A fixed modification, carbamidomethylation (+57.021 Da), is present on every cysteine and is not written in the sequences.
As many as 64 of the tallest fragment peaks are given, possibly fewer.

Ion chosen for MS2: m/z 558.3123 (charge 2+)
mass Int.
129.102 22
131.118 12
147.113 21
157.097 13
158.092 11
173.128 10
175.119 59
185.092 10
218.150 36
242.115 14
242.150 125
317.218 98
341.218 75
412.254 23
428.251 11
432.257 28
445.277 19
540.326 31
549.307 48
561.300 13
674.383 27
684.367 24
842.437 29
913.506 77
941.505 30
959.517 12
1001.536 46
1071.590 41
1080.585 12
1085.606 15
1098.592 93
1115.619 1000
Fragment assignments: 175.119 y1; 432.257 y4; 561.300 y5; 674.383 y6; 185.092 b2; 684.367 b6; 842.437 b8; 941.505 b9; 158.092 y1-NH3; 1001.536 y9-NH3; 157.097 a2; 913.506 a9; 549.307 precursor-H2O²⁺; 1115.619 precursor
Shortlist: {"PSTRIETGVR": "99%"}
Modifications: none
Formula: C46H82N16O16
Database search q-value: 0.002
Organism: Homo sapiens
Neutral mass: 1114.610 Da
Termini: one end was not made by the enzyme
Order not shown by the fragments: P1-S2, T3-R4, T7-G8

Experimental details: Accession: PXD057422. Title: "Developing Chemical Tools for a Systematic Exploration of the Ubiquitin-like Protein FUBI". The material is from Homo sapiens. The sample: strain: HEK293T; material: cell lysate pulldown; extract: neutravidin affinity pulldown. Proteolysis was carried out with trypsin. Acquisition instrument: Orbitrap Exploris 480. The software merged each recognised isotope cluster into one peak at charge 1.